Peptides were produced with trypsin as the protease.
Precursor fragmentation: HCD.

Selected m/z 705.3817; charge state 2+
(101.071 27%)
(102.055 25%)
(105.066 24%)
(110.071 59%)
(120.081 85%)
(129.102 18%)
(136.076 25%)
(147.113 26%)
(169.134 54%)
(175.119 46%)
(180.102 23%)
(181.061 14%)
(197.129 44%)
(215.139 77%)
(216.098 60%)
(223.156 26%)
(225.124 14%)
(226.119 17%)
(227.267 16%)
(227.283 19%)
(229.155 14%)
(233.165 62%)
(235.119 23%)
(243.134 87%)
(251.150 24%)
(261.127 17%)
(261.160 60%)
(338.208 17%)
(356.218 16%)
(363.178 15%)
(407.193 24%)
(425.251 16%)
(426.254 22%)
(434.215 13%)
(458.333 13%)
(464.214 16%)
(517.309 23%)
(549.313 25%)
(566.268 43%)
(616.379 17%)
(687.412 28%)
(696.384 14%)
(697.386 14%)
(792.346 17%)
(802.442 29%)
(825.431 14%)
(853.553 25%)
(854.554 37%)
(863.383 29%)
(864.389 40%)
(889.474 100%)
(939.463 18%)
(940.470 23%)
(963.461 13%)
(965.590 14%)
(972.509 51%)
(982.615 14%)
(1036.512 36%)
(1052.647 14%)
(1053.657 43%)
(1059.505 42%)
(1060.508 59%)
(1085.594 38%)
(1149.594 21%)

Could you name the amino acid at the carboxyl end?
R, that is, arginine.

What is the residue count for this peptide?
13 residues long.

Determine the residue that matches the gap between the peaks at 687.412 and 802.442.
The gap equals 115.030 and corresponds to aspartate (D), which has a residue mass of 115.027.

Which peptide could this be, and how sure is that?
  LFLM(+15.99)SDAVTAGLR | 90%

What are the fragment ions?
imm F 120.081, y1 175.119, a2 233.165, b2 261.160, y5 517.309, y6 616.379, y7 687.412, y8 802.442, y9 889.474, y10-CH4SO 972.509, y10 1036.512, y11-CH4SO 1085.594, y11 1149.594
Probably co-isolated: HILANFENLPVAGEYMHR, charge 3, m/z 704.36; its peaks: b2 251.150, b5 549.313, b6 696.384, y6 792.346, b7 825.431, y7 863.383, b8 939.463, y9 1059.505